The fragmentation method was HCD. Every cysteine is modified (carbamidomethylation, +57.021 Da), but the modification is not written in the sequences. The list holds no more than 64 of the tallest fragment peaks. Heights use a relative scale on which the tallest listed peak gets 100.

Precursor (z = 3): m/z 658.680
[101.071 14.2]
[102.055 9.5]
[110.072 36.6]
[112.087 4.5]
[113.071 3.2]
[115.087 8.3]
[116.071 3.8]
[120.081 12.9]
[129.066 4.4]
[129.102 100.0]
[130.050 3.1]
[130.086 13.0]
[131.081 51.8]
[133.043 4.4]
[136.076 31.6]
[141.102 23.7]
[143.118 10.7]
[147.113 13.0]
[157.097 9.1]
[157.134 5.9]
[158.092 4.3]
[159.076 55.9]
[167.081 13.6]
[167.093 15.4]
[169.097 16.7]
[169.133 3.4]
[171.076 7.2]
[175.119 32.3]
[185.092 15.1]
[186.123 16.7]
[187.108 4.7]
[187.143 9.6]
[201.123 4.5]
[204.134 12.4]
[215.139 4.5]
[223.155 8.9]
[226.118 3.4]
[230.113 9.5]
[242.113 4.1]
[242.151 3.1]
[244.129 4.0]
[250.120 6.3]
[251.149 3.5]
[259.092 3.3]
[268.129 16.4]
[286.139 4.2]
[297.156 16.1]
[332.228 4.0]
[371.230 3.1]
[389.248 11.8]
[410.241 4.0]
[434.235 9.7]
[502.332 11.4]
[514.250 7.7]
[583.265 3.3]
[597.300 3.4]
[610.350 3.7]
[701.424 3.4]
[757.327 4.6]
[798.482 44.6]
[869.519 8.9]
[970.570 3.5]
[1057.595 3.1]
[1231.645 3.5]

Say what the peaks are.
ion	m/z
immonium Q	101.071
a2	131.081
b2	159.076
y2-H2O	186.123
y2-NH3	187.108
y2	204.134
b3	230.113
internal PST-H2O	268.129
internal PST	286.139
internal PAQ	297.156
y3	332.228
y4	389.248
internal PAQL	410.241
y5	502.332
internal PSTLD	514.250
y7	701.424
y8	798.482
y9	869.519
y10	970.570
y11	1057.595
y13	1231.645

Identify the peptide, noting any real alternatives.
SAAPSTLDSSSTAPAQLGKKG
Conf.: 0.90